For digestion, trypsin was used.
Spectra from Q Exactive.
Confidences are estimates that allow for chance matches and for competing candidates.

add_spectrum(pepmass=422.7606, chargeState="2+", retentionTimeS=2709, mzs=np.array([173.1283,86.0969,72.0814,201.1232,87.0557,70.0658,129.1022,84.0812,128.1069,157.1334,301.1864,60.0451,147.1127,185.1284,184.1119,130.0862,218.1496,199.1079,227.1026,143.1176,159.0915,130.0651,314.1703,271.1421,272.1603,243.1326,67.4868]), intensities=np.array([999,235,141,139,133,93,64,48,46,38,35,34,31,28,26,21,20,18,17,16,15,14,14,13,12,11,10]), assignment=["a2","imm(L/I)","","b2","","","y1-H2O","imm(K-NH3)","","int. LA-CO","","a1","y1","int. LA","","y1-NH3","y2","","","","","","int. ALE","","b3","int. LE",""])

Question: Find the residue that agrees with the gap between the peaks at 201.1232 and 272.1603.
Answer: Gap 71.0371: alanine (A), residue mass 71.0371.

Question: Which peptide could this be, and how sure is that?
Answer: SLALELAK
How sure: 0.98
Other possibilities: none